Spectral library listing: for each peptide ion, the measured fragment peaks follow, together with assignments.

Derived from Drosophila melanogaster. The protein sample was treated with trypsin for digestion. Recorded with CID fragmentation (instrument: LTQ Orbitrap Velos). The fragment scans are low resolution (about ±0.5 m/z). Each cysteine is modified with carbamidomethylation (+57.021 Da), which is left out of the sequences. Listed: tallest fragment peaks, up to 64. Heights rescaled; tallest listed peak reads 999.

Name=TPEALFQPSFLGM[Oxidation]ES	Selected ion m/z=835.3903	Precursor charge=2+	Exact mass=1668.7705
# mz, I(rel), label
256.19, 94, 
369.25, 279, 
482.29, 282, 
503.02, 136, 
512.26, 88, b5
520.39, 81, 
534.45, 138, 
552.20, 72, y5
595.49, 135, 
635.41, 76, 
641.31, 70, b6-18
642.59, 68, 
649.35, 160, 
659.41, 257, b6
668.53, 75, 
691.35, 76, 
692.50, 86, 
699.49, 84, y6
731.25, 77, 
761.14, 72, 
762.59, 147, 
763.66, 87, 
769.37, 338, b7-18
770.20, 84, b7-18 iso1
771.37, 69, 
774.32, 71, 
777.32, 77, 
778.42, 214, 
783.16, 116, 
787.43, 737, b7
789.59, 75, 
790.54, 111, 
791.47, 131, 
792.50, 95, 
799.12, 317, 
800.23, 316, 
803.64, 109, 
806.66, 81, 
808.58, 99, 
809.42, 72, 
865.51, 70, y8-18
883.40, 999, y8
884.39, 66, 
901.13, 76, 
909.37, 77, 
930.45, 75, 
948.40, 312, 
949.35, 73, 
951.45, 90, 
955.33, 108, 
956.67, 69, 
984.31, 81, 
1011.36, 331, y9
1013.77, 70, 
1058.64, 92, 
1059.48, 181, 
1076.55, 337, 
1118.36, 127, 
1149.42, 123, 
1150.67, 76, 
1158.65, 72, y10
1189.69, 371, 
1231.70, 133, b11
1302.82, 212, 
Match probability: 0.99